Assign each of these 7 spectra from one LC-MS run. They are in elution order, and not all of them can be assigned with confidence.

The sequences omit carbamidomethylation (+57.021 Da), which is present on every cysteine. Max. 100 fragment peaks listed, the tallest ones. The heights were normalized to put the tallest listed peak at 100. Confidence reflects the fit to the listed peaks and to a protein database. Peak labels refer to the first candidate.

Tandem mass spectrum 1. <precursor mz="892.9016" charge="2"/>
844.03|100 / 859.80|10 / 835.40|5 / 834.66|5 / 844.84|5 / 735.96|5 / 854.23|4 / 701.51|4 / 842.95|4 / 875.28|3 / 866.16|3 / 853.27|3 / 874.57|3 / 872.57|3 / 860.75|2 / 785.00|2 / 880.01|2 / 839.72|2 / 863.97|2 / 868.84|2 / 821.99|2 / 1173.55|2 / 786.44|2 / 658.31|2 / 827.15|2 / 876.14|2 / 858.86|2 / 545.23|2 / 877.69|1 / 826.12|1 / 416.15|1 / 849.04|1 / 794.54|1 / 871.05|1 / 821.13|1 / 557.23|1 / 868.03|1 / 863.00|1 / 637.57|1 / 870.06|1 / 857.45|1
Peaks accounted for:
701.51	y(11) 2+
785.00	y(12) 2+
735.96	y(12)-H3PO4 2+
844.03	precursor-H3PO4 2+
Proposed sequence: SES[+79.9663]LDEEEKLELQR
Posterior probability: 0.95
Modifications: phosphorylation on S3; Calculated mass: 1783.7877 Da; Backbone bonds with an ion: 2 of 13; Species: Mus musculus

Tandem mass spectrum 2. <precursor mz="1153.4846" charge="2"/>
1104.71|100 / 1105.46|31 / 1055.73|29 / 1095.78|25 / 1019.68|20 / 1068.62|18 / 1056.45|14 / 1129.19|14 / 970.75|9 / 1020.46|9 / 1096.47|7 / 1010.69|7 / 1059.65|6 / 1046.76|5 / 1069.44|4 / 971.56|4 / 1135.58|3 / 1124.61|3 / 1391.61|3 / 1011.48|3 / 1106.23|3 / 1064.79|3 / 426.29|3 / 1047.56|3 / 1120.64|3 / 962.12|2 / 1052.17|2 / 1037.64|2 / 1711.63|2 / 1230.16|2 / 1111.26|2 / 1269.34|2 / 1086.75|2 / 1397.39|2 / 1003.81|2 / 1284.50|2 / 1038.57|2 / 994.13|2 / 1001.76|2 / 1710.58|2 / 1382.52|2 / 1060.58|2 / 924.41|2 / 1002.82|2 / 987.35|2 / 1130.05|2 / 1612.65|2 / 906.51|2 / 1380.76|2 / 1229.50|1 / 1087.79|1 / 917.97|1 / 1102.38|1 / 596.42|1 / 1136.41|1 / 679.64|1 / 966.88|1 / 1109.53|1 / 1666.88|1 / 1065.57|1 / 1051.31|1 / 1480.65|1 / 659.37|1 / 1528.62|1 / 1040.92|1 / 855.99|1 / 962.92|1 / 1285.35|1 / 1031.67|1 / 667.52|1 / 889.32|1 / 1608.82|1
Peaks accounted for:
1269.34	y(10)
1068.62	y(19) 2+
1037.64	b(11)
1052.17	b(19) 2+
659.37	y(6)-H3PO4
1284.50	y(11)-H3PO4
1612.65	y(15)-H3PO4
970.75	y(18)-H3PO4 2+
1059.65	y(19)-H2O 2+
1019.68	b(11)-H2O or y(19)-H3PO4 2+
1104.71	precursor-H3PO4 2+
1285.35	y(11)-H3PO4 M+1
Proposed sequence: AVPNVDAGSIIS[+79.9663]DTERS[+79.9663]DDGK
Posterior probability: 0.80
Alternatives: AVPNVDAGSIIS[+79.9663]DT[+79.9663]ERSDDGK (confidence 0.15)
Positional isomers that this scan does not fully resolve.
Species: Mus musculus

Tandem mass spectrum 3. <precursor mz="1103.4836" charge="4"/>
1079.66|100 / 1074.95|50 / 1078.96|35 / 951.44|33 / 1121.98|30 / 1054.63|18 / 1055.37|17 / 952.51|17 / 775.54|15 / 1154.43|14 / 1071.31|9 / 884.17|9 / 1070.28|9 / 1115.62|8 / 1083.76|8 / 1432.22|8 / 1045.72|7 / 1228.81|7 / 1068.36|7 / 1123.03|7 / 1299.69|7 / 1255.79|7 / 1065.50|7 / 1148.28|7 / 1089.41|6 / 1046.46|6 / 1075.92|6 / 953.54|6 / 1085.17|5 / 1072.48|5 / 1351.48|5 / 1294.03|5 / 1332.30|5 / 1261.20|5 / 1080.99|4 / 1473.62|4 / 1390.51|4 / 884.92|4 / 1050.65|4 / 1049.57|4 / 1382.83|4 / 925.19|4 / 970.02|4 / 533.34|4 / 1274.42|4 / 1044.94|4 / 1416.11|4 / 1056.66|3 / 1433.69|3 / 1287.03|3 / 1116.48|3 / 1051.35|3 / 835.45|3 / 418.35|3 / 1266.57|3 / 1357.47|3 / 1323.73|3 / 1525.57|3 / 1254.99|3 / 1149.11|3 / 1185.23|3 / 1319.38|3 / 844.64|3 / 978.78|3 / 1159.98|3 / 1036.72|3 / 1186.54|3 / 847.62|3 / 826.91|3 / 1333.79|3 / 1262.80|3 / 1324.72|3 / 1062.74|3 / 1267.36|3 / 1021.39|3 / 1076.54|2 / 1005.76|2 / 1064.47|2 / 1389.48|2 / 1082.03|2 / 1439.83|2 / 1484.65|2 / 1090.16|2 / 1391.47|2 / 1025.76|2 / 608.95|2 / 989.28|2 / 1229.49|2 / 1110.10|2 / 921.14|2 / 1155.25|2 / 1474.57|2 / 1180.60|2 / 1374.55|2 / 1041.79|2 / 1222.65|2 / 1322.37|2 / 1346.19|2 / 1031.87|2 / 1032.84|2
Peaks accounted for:
418.35	y(4)
533.34	y(5)
1186.54	y(11)
884.17	y(16) 2+
1121.98	y(29) 3+
1154.43	y(30) 3+
951.44	b(9)
775.54	b(14) 2+
1054.63	y(19)-H2O 2+
1055.37	y(19)-NH3 2+
1070.28	b(28)-NH3 3+ or b(28)-H2O 3+
1078.96	precursor-H3PO4 4+
952.51	b(9) M+1
Proposed sequence: KDVPLGPEDPKEEDGSFDYS[+79.9663]DEDNKPLQGSQTS[+79.9663]LDGTIK
Posterior probability: 0.25
Alternatives: KDVPLGPEDPKEEDGSFDYSDEDNKPLQGS[+79.9663]QTS[+79.9663]LDGTIK (confidence 0.10); KDVPLGPEDPKEEDGSFDYS[+79.9663]DEDNKPLQGS[+79.9663]QTSLDGTIK (confidence 0.10); KDVPLGPEDPKEEDGS[+79.9663]FDYSDEDNKPLQGSQTS[+79.9663]LDGTIK (confidence 0.10); another sequence or form (confidence 0.45)
Positional isomers that this scan does not fully resolve.

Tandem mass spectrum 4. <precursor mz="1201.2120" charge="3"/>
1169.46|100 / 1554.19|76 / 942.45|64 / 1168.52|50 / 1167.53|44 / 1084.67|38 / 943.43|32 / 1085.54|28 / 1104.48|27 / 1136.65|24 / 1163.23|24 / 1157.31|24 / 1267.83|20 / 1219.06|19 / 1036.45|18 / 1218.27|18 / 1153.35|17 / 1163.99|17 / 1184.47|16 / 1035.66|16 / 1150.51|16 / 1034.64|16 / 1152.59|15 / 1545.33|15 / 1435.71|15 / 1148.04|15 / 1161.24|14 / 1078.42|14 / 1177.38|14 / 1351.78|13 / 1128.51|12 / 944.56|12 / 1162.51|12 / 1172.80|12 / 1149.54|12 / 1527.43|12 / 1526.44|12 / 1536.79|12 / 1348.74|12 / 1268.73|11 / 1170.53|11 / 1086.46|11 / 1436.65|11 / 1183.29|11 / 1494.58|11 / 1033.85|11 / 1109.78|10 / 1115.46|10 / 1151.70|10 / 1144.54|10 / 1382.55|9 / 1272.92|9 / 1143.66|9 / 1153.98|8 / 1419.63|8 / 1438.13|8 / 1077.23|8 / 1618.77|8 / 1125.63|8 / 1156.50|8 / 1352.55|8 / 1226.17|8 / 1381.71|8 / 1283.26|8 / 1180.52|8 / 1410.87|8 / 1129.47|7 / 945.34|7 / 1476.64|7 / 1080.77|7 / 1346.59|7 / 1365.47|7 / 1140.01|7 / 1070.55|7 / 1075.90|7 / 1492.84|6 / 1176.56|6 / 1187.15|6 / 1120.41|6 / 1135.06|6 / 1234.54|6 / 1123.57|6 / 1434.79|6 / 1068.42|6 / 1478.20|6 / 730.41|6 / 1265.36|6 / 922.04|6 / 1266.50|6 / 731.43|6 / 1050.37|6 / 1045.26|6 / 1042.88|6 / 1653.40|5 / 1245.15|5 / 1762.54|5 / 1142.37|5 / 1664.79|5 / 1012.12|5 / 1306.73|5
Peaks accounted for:
730.41	y(6)
942.45	y(8)
1128.51	y(10)
1084.67	y(19) 2+
1169.46	y(21) 2+
1218.27	y(22) 2+
1267.83	y(23) 2+
1351.78	y(25) 2+
1526.44	y(28) 2+
1068.42	b(11)
1167.53	b(12)
1434.79	b(15)
1136.65	b(22) 2+
1035.66	y(19)-H3PO4 2+
1120.41	y(21)-H3PO4 2+
1149.54	b(12)-H2O
1168.52	precursor-H3PO4 3+
943.43	y(8) M+1
1129.47	y(10) M+1
Proposed sequence: GPSPLVTM[+15.9949]TPAVPAVT[+79.9663]PVDEESSDGEPDQEAVQR
Posterior probability: 0.70
Alternatives: GPSPLVTM[+15.9949]TPAVPAVTPVDEES[+79.9663]SDGEPDQEAVQR (confidence 0.15); GPSPLVTM[+15.9949]TPAVPAVTPVDEESS[+79.9663]DGEPDQEAVQR (confidence 0.05)
Positional isomers that this scan does not fully resolve.
Species: Mus musculus

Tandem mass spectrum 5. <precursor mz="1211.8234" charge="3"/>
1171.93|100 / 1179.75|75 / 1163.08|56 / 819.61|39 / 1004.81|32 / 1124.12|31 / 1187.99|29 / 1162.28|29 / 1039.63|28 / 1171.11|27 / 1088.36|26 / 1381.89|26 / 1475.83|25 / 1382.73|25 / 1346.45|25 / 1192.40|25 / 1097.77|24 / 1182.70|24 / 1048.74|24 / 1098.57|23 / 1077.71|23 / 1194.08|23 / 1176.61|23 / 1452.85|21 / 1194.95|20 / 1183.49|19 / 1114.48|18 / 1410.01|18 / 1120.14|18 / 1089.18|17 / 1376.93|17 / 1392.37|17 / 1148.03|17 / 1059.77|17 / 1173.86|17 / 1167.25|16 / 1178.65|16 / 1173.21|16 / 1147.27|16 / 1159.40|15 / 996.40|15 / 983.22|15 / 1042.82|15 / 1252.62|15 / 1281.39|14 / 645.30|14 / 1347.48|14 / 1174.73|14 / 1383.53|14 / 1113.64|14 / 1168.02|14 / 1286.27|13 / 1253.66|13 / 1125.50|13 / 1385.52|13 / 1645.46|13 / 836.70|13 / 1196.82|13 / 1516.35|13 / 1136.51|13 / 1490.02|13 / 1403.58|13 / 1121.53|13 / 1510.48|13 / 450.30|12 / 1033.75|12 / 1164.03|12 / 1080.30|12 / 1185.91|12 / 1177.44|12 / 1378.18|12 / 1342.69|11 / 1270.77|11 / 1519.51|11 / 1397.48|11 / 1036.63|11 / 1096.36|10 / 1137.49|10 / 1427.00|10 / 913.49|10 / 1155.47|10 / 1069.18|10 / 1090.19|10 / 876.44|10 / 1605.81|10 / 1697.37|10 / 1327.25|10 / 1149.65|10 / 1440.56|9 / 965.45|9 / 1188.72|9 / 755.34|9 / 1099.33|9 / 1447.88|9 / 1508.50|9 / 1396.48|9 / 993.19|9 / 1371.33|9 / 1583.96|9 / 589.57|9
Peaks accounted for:
450.30	y(4)
965.45	y(9)
1036.63	y(10)
1281.39	y(13)
819.61	y(16) 2+
1004.81	y(20) 2+
1069.18	y(21) 2+
1097.77	y(22) 2+
1171.11	y(23) 2+
1440.56	b(12)
1120.14	b(20) 2+
1096.36	b(10)-H3PO4
1286.27	b(25)-H3PO4 2+
Proposed sequence: LS[+79.9663]QTAS[+79.9663]EDSDVFGEADAIQNNGTSAEDTAVTDSK
Posterior probability: 0.20
Alternatives: LSQTAS[+79.9663]EDS[+79.9663]DVFGEADAIQNNGTSAEDTAVTDSK (confidence 0.20); LS[+79.9663]QTASEDS[+79.9663]DVFGEADAIQNNGTSAEDTAVTDSK (confidence 0.15); LSQT[+79.9663]AS[+79.9663]EDSDVFGEADAIQNNGTSAEDTAVTDSK (confidence 0.10); another sequence or form (confidence 0.35)
Positional isomers that this scan does not fully resolve.

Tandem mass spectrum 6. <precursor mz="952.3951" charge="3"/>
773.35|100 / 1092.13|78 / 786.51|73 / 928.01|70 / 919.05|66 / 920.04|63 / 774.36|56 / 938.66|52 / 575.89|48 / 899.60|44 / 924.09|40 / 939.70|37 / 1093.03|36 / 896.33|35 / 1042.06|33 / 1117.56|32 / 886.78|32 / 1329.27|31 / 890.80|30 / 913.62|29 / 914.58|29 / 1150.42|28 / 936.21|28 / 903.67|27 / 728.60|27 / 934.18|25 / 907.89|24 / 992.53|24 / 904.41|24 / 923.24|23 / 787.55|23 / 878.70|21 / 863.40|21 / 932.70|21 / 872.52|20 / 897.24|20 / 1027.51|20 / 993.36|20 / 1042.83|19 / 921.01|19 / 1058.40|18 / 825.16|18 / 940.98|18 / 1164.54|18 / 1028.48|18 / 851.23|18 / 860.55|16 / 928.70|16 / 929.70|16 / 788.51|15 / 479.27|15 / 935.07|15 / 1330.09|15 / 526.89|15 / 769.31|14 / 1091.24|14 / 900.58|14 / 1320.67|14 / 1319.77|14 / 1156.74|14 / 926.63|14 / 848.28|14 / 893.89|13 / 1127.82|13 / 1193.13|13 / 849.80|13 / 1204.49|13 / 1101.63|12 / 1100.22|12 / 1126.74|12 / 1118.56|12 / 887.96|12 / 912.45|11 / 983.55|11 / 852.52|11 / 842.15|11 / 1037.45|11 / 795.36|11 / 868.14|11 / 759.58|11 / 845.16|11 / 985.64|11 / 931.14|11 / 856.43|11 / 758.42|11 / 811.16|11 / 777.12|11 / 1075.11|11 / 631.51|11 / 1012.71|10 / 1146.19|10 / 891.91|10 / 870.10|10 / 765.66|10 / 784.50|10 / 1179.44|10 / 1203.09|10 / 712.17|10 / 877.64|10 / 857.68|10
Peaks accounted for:
773.35	y(7)
872.52	y(8)
1164.54	y(10)
769.31	y(13) 2+
899.60	y(15) 2+
1058.40	b(9)
928.01	b(15) 2+
992.53	b(16) 2+
1042.06	b(17) 2+
1204.49	b(20) 2+
774.36	y(7) M+1
Proposed sequence: GLPS[+79.9663]NNS[+79.9663]LDFLDEEYEVPDLDGTR
Posterior probability: 0.90
Modifications: phosphorylation on S4 and phosphorylation on S7; Calculated mass: 2854.1623 Da; Backbone bonds with an ion: 7 of 23

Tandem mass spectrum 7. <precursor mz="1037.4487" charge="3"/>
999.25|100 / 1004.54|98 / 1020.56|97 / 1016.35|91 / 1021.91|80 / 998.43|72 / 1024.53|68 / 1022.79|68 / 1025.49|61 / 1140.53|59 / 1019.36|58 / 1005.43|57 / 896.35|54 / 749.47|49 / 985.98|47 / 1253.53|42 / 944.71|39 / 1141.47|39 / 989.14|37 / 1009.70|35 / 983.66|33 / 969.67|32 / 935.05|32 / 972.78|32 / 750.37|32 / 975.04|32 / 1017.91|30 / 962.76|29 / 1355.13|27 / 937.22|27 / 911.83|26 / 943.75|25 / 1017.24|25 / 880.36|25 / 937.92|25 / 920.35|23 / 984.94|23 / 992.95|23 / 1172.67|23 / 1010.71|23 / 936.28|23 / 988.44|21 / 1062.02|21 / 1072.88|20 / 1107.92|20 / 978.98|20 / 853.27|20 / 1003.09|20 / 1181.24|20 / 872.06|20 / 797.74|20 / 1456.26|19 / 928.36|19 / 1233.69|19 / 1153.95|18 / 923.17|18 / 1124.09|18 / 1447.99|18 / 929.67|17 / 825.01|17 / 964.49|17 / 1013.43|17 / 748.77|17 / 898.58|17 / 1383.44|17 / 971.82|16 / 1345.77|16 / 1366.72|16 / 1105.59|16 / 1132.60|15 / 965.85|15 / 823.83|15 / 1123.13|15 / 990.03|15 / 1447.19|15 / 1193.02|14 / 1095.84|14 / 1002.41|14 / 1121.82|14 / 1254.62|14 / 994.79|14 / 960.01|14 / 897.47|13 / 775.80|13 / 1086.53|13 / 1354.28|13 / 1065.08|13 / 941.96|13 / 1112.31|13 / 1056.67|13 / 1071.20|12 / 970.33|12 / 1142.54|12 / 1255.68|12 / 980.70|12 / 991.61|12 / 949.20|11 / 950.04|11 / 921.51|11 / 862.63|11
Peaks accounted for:
749.47	y(7)
896.35	y(8)
1140.53	y(10)
1253.53	y(11)
1366.72	y(12)
980.70	y(17) 2+
949.20	b(7)
985.98	b(16) 2+
1107.92	b(18) 2+
1447.19	b(24) 2+
1132.60	b(19)-H3PO4 2+
937.22	y(16) 2+ or b(16)-H3PO4 2+
897.47	y(8) M+1
1141.47	y(10) M+1
1254.62	y(11) M+1
Proposed sequence: M[+15.9949]KES[+79.9663]ETFSDSS[+79.9663]PIEIIDEFPTFVSAK
Posterior probability: 0.30
Alternatives: M[+15.9949]KESETFSDS[+79.9663]S[+79.9663]PIEIIDEFPTFVSAK (confidence 0.15); M[+15.9949]KESETFS[+79.9663]DSS[+79.9663]PIEIIDEFPTFVSAK (confidence 0.15); M[+15.9949]KESET[+79.9663]FSDSS[+79.9663]PIEIIDEFPTFVSAK (confidence 0.10); another sequence or form (confidence 0.30)
Positional isomers that this scan does not fully resolve.

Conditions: Organism: Mus musculus. Conditions of this sample: material: hippocampus; time: 9 months of age; extract: TiO2-enriched phosphopeptides. The protease used was trypsin. Instrument: LTQ Orbitrap Elite (fragmentation by CID). Expect fragment mass errors of up to 0.5 m/z.